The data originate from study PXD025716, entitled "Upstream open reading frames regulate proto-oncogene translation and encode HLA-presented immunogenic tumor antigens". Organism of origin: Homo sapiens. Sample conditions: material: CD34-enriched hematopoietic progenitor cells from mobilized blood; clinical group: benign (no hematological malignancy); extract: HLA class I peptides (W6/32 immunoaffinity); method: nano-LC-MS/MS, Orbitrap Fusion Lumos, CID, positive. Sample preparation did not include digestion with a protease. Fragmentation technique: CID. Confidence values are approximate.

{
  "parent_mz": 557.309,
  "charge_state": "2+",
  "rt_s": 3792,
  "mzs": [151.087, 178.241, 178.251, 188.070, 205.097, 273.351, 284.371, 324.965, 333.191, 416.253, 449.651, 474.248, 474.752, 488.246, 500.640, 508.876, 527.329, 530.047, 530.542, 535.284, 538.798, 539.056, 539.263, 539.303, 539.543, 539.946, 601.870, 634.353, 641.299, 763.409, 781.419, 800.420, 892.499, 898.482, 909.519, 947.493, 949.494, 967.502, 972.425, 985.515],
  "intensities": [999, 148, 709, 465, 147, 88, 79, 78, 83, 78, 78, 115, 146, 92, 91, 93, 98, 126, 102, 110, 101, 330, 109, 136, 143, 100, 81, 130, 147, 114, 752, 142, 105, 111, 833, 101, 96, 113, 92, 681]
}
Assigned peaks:
- 205.097: y1+
- 333.191: y2+
- 898.482: y7+
- 985.515: y8+
- 416.253: b4+
- 634.353: b6+
- 781.419: b7+
- 909.519: b8+
- 967.502: y8-H2O+
- 763.409: b7-H2O+
- 892.499: b8-NH3+
Putative peptide: KSVTAFFKW, probability 99%
Modifications: none | Molecular formula: C56H80N12O12 | Bonds covered: 6 of 8 | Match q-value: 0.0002 | Protein match: Eukaryotic translation initiation factor 4 gamma 1 (EIF4G1, Q04637) | Residues: 1580-1588 | Protein's organism: Homo sapiens | Order not fixed by the main ion series: V3-T4, A5-F6